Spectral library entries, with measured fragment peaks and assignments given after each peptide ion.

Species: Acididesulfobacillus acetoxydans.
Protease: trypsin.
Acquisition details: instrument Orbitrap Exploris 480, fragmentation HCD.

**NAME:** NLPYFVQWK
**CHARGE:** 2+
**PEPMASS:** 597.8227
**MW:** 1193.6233
#m/z;Int.;ion
200.1404;100;a2
967.5086;60;y7
484.2572;45;y7 2+
707.3900;37;y5
233.1300;24;int. PY-CO
870.4561;23;y6
183.1143;18;
228.1357;17;b2
560.3215;17;y4
129.1033;15;y1-H2O
408.1917;15;int. PYF
261.1249;13;int. PY
461.2536;12;y3
635.3206;12;b5
120.0811;11;immonium F
175.1202;10;
507.2624;9;int. PYFV
821.4105;8;
871.4722;8;
444.2321;8;y3-NH3
155.1193;7;
147.1143;7;y1
333.1931;6;y2
375.2044;6;int. FVQ
698.4359;6;
104.0536;6;
443.2437;5;y3-H2O
183.1506;5;
110.0722;5;
859.5225;5;
172.1094;5;
796.9701;5;
618.3867;5;
589.3300;5;
325.1905;5;b3
185.1666;4;
864.4595;4;
157.1353;4;
102.0555;4;
130.0870;4;y1-NH3
811.5159;4;
729.3235;4;
930.5579;4;
200.1643;4;
101.0717;4;immonium Q
479.2699;4;
136.0770;4;immonium Y
788.4918;4;
782.4355;4;
656.3760;4;
141.1033;4;
1024.6292;4;
201.1245;4;
159.0927;3;immonium W
1090.5637;3;
589.8200;3;
570.3689;3;
201.0878;3;
961.5040;3;
155.0828;3;
496.2633;3;
154.0989;3;
808.4703;3;
107.5037;3;
Match confidence: 99%

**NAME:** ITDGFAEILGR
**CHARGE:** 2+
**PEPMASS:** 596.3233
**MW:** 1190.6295
#m/z;Int.;ion
129.1030;100;
806.4185;73;
110.0721;72;
104.0536;62;
159.0925;62;
120.0816;58;immonium F
977.5043;49;y9
175.1201;47;y1
187.1454;47;a2
136.0768;44;
828.4860;42;
645.8440;42;
1078.5492;40;y10
741.4230;40;
658.3877;39;y6
870.9775;36;
143.1180;31;
613.3485;28;
862.4796;28;y8
920.4802;26;
650.4003;24;
215.1414;24;b2
740.4270;22;
711.3833;21;
587.3506;21;y5
587.8153;21;p-NH3 2+
655.8724;20;
930.4879;20;
631.3445;20;
102.0556;19;immonium E
735.3746;18;
829.4681;18;
674.3525;18;
785.4382;18;
343.1613;18;
676.3568;18;
517.2874;17;
454.2815;17;
589.3201;16;
522.8109;16;
950.5538;16;
169.1354;16;
699.9362;16;
740.9111;15;
342.5389;15;
956.5250;15;
584.3151;14;
394.8936;14;
116.2722;13;
104.5930;13;
526.0031;13;
Match confidence: 99%

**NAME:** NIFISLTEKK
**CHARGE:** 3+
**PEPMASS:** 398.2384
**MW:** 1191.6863
#m/z;Int.;ion
143.1187;100;
705.4192;86;y6
120.0818;66;immonium F
200.1398;60;a2
601.4069;57;
233.1661;53;
442.2804;48;
488.3250;46;
329.1962;40;
129.1035;39;y1-H2O
512.3060;32;
455.7617;32;
482.3112;27;
409.7534;26;y7 2+
312.7050;21;
555.3640;20;
505.3031;20;y4
175.1198;20;
582.2670;20;
706.4108;19;
185.1664;18;
618.3806;17;y5
423.1999;17;
389.2531;16;
201.1253;16;
435.2719;15;
483.2897;15;y8 2+
818.4999;14;y7
141.1037;14;
345.1789;14;
795.4926;13;
523.3630;13;
117.1886;12;
153.2467;12;
171.1143;12;
Match confidence: 99%